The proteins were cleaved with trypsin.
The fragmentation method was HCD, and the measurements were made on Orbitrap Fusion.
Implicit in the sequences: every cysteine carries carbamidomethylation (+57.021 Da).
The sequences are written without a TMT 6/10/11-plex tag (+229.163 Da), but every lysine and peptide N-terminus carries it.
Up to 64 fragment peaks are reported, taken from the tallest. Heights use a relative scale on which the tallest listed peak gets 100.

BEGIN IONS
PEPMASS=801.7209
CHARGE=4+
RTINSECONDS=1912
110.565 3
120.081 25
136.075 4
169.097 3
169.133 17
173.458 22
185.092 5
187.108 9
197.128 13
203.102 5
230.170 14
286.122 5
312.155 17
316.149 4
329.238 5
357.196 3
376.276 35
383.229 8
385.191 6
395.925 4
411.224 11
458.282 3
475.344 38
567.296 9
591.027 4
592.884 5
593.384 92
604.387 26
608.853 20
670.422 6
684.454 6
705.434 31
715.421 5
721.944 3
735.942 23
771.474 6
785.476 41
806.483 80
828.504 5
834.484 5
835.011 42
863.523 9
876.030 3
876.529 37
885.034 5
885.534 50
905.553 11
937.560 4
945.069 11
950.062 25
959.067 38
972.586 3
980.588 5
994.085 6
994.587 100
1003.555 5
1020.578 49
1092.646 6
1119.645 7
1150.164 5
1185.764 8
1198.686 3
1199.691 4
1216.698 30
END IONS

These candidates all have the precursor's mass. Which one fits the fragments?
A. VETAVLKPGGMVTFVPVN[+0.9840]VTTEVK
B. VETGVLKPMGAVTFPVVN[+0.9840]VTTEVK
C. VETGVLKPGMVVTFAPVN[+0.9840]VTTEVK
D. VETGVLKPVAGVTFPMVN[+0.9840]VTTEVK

C: VETGVLKPGMVVTFAPVN[+0.9840]VTTEVK.

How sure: very strong
Peak annotations:
m/z 376.28: y1+
m/z 475.34: y2+
m/z 604.39: y3+
m/z 705.43: y4+
m/z 806.48: y5+
m/z 905.55: y6+
m/z 1020.58: y7+
m/z 1119.65: y8+
m/z 1216.70: y9+
m/z 608.85: y9++
m/z 329.24: b1+
m/z 458.28: b2+
m/z 715.42: b5+
m/z 828.50: b6+
m/z 1185.76: b7+
m/z 593.38: b7++
m/z 670.42: b9++
m/z 735.94: b10++
m/z 785.48: b11++
m/z 835.01: b12++
m/z 885.53: b13++
m/z 959.07: b14++
m/z 994.59: b15++
m/z 1092.65: b17++
m/z 1150.16: b18++
m/z 1199.69: b19++
m/z 1003.56: y7-NH3+
m/z 1198.69: y9-H2O+
m/z 876.53: b13-H2O++
m/z 950.06: b14-H2O++
m/z 169.10: int. AP
m/z 169.13: int. PV-CO
m/z 185.09: int. TT-H2O
m/z 197.13: int. PV
m/z 203.10: int. TT
m/z 286.12: int. PGM
m/z 312.16: int. PVN[+0.9840]
m/z 316.15: int. N[+0.9840]VT
m/z 385.19: int. PGMV
m/z 411.22: int. PVN[+0.9840]V
m/z 120.08: immonium F
m/z 230.17: tag ion